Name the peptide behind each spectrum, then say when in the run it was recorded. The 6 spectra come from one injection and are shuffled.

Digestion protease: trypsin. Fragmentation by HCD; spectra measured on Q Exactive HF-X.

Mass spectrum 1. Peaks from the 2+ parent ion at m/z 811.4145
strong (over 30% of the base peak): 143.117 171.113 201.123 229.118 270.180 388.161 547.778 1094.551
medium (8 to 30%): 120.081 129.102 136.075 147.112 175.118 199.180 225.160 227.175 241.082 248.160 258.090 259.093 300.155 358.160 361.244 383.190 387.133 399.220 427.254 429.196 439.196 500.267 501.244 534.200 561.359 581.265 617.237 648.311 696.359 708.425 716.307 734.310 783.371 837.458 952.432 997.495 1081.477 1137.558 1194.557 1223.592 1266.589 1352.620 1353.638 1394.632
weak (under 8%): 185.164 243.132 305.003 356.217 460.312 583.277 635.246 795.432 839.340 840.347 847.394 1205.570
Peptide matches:
1. GIVEEPC(+57.02)EFTVITK	secure
Interpreted peaks: Imm-F 120.08, y1-18 129.10, a2 143.12, y1 147.11, b2 171.11, int. TV 201.12, int. VE 229.12, int. EE-18 241.08, y2 248.16, int. PC(+57.02) 258.09, int. EE 259.09, b3 270.18, int. VEE 358.16, y3 361.24, int. EPC(+57.02) 387.13, b4 399.22, y4 460.31, int. PC(+57.02)EF 534.20, y9(2+) 547.78, y5 561.36, int. PC(+57.02)EFT 635.25, y6 708.43, y7 837.46, y8 997.50, y9 1094.55, y10-18 1205.57, y10 1223.59, y11 1352.62
Eluted at 69.3 min

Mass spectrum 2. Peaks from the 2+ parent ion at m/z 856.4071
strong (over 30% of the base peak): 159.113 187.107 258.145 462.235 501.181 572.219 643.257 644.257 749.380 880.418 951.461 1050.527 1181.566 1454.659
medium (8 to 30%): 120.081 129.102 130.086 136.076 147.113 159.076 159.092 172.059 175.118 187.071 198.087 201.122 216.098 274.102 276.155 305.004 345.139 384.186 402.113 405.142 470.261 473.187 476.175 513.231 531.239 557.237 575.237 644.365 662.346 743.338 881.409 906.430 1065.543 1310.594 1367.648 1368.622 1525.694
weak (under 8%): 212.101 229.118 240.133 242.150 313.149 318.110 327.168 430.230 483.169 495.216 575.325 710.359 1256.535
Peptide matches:
1. SVASGEMVAMSSIWEK	secure
Interpreted peaks: y1-18 129.10, y1-17 130.09, y1 147.11, int. AS 159.08, Imm-W 159.09, a2 159.11, int. GE 187.07, b2 187.11, int. ASG-18 198.09, int. SI 201.12, int. ASG 216.10, b3-18 240.13, b3 258.15, int. SGE 274.10, y2 276.16, int. GEM 318.11, b4-18 327.17, int. ASGE 345.14, b5-18 384.19, int. SGEM 405.14, y3 462.24, b6-18 513.23, b6 531.24, y4 575.33, y5 662.35, b8-18 743.34, y6 749.38, y7 880.42, y8 951.46, y9 1050.53, y10 1181.57, y11 1310.59, y12 1367.65, y13 1454.66, y14 1525.69
Eluted at 77.0 min

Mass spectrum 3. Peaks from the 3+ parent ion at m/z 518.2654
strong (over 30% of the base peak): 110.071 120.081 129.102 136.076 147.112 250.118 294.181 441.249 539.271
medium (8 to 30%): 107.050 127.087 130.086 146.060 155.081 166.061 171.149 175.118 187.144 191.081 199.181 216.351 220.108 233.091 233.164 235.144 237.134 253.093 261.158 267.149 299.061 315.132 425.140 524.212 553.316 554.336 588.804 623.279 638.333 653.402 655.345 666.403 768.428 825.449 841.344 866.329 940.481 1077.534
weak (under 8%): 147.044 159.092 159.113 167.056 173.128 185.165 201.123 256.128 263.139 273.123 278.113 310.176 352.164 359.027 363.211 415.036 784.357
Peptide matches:
1. NYVVHDGDVIFFK	secure
Interpreted peaks: Imm-H 110.07, Imm-F 120.08, y1-18 129.10, y1-17 130.09, Imm-Y 136.08, y1 147.11, int. IF-28 233.16, int. YV-28 235.14, int. VH 237.13, a2 250.12, int. HD 253.09, int. IF 261.16, int. YV 263.14, b2 278.11, y2 294.18, int. VHD 352.16, int. HDGD 425.14, y3 441.25, y9(2+) 539.27, y4 554.34, y10(2+) 588.80, y11(2+) 638.33, y5 653.40, y6 768.43, y7 825.45, y8 940.48, y9 1077.53
Eluted at 66.1 min

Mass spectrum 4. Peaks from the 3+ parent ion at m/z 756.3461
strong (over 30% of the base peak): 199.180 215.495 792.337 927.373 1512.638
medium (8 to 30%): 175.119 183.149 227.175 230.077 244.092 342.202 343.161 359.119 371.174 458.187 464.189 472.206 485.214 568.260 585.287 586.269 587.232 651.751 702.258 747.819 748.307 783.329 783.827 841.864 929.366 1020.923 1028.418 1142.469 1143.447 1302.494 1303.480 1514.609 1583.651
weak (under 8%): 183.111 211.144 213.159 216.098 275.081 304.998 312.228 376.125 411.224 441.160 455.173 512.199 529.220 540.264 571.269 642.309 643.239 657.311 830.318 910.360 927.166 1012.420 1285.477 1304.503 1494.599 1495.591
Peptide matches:
1. ILDNEVAPIC(+57.02)NTPQDDC(+57.02)HR	secure
Interpreted peaks: y1 175.12, int. PI-28 183.15, a2 199.18, int. PI 211.14, int. NT 216.10, b2 227.18, int. DN 230.08, int. NE 244.09, int. C(+57.02)N 275.08, b3 342.20, int. LDN 343.16, int. DNE 359.12, int. PIC(+57.02) 371.17, int. C(+57.02)NT 376.13, y3-17 455.17, int. DNEV 458.19, y7(2+) 464.19, y3 472.21, int. PIC(+57.02)N 485.21, b5-17 568.26, b5 585.29, y4 587.23, y10-17(2+) 643.24, y10(2+) 651.75, y5 702.26, y12-18(2+) 747.82, y12-17(2+) 748.31, y13-18(2+) 783.33, y13-17(2+) 783.83, y13(2+) 792.34, y6 830.32, y14(2+) 841.86, y7 927.37, y17-17(2+) 1012.42, y17(2+) 1020.92, y8 1028.42, y9 1142.47, y10-17 1285.48, y10 1302.49, y12-18 1494.60, y12-17 1495.59, y12 1512.64, y13 1583.65
Eluted at 50.9 min

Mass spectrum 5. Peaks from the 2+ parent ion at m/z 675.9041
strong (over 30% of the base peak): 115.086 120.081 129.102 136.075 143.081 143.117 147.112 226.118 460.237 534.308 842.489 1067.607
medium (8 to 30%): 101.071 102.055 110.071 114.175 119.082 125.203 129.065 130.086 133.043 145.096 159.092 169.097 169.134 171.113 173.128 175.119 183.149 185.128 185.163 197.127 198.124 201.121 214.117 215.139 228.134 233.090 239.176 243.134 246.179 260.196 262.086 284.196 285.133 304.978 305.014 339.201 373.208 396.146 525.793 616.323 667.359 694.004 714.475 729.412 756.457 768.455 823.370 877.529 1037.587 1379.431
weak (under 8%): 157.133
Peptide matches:
1. GIIPQLIGVSPEK	secure
Interpreted peaks: Imm-Q 101.07, Imm-E 102.06, y1-18 129.10, y1-17 130.09, a2 143.12, y1 147.11, b2 171.11, b3 284.20, int. IPQ 339.20, y3 373.21, y4 460.24, y10-17(2+) 525.79, y10(2+) 534.31, y6 616.32, y7 729.41, y8 842.49, y10 1067.61
Eluted at 78.5 min

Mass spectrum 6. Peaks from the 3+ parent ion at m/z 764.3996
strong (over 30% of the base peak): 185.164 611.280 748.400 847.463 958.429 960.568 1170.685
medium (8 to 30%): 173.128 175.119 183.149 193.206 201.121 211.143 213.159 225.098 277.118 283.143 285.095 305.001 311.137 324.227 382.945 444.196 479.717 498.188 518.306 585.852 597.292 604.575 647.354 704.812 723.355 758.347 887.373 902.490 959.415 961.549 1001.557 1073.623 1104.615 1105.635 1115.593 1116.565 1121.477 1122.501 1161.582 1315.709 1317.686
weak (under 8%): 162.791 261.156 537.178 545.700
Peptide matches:
1. SHASDIFEAYPLLVTEMVLR	secure
Interpreted peaks: int. VT-28 173.13, y1 175.12, int. PL-28 183.15, int. LV-28 185.16, int. VT 201.12, int. PL 211.14, int. LV 213.16, b2 225.10, int. FE 277.12, int. PLL 324.23, b8(2+) 444.20, b9(2+) 479.72, b5 498.19, y4 518.31, y10(2+) 585.85, b6 611.28, y5 647.35, y6 748.40, b7 758.35, y7 847.46, b8 887.37, b9 958.43, y8 960.57, y9 1073.62, b10 1121.48, y10 1170.69
Eluted at 96.8 min